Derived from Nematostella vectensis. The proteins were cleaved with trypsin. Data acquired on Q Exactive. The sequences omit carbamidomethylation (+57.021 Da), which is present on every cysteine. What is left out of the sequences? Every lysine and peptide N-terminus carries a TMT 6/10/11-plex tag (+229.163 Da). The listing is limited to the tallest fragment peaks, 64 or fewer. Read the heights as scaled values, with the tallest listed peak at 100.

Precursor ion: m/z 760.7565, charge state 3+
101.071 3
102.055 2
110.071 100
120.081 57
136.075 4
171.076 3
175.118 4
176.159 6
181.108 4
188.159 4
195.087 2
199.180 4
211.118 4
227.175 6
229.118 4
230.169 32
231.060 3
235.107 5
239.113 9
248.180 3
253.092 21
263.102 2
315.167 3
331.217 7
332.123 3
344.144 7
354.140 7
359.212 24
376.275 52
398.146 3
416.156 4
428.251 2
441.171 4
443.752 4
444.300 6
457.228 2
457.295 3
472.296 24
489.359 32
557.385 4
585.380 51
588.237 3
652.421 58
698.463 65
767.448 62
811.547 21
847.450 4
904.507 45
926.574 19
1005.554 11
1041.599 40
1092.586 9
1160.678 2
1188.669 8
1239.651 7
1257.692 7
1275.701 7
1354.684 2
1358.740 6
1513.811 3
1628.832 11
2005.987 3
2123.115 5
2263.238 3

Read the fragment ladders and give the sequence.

A precursor at m/z 760.7565 with charge 3+ means a neutral mass of 2279.248 Da.

y series, C-terminal residue first, counted from water plus a proton (19.018):
y1 376.275: +357.257 = K(+229.16)
y2 489.359: +113.084 = L/I
y3 652.421: +163.062 = Y
y4 767.448: +115.027 = D
y5 904.507: +137.059 = H
y6 1005.554: +101.047 = T
y7 1092.586: +87.032 = S
y8 1239.651: +147.065 = F
y9 1354.684: +115.033 = D
Last y ion to MH+: 925.57 = a gap that this step does not resolve

b series from the N-terminal end, starting value H+ (1.007):
b1 359.212: +358.205 = E with the terminal +229.16
b2 472.296: +113.084 = L/I
b3 585.380: +113.084 = L/I
b4 698.463: +113.083 = L/I
b5 811.547: +113.084 = L/I
b6 926.574: +115.027 = D
b7 1041.599: +115.025 = D
b8 1188.669: +147.070 = F
b9 1275.701: +87.032 = S
b11 1513.811: +238.110 = tentatively H + T, order unknown
b12 1628.832: +115.021 = D
MH+ less water exceeds the last b ion by 633.41, corresponding to a gap that this step does not resolve

Matched to EILLIDDFSTHDYLK, 2279.245 Da calc. The masses do not tell L from I, so that choice is not read from the ladders.

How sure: near certain
Peak assignments:
mz,ion
110.071,H immonium
698.463,b4
767.448,y4
652.421,y3
120.081,F immonium
376.275,y1
585.380,b3
904.507,y5
1041.599,b7
489.359,y2
230.169,tag ion
472.296,b2
359.212,b1
811.547,b5
253.092,internal-HD
926.574,b6
1005.554,y6
1628.832,b12
239.113,internal-TH
1092.586,y7
1188.669,b8
1239.651,y8
1275.701,b9
344.144,internal-IDD
354.140,internal-THD
331.217,a1
1257.692,b9-H2O
227.175,internal-IL
1358.740,b10-H2O
444.300,a2
235.107,internal-FS
199.180,internal-IL-CO
136.075,Y immonium
416.156,internal-HDY
211.118,internal-TH-CO
443.752,y5-H2O^2
441.171,internal-STHD
229.118,internal-ID
557.385,a3
231.060,internal-DD
1513.811,b11
1354.684,y9
263.102,internal-DF
102.055,E immonium
1160.678,a8
457.228,internal-LIDD